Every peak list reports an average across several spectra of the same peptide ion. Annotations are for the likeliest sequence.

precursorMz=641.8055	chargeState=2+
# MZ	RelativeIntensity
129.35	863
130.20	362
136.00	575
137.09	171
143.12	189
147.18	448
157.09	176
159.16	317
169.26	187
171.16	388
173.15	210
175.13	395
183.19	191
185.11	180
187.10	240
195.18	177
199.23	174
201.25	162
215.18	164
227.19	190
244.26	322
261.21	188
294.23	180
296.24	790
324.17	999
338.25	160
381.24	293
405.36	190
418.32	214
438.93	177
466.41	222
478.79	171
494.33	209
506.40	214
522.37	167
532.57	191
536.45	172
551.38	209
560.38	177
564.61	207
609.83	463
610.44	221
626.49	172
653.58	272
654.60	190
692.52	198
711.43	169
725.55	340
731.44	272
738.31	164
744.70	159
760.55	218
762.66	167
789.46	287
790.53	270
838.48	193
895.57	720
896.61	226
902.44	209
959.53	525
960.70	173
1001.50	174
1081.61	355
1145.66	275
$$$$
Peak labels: y1 +K 147.18, y2 +F 294.23, y7 789.46, y9 +GI 959.53, y10 +W 1145.66, b2 +HW 324.17, b4 +GI 494.33, b5 +G 551.38, a2 296.24, a4 466.41, b3 or y3 381.24, b8 or y8 902.44, immonium W 159.16, y9 iso1 960.70
Putative IDs: {"HWGIGFGM(ox)SFK": 0.99}
Monoisotopic mass: 1281.5965 Da
Share of listed intensity explained: 29%
Bonds covered: 6 of 10
Stretches of unproven order: G3-I4, F6-S9

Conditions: The sample derives from Zea mays. The peptide ions were fragmented by HCD. Low-resolution MS/MS; allow 0.5 m/z on fragment masses.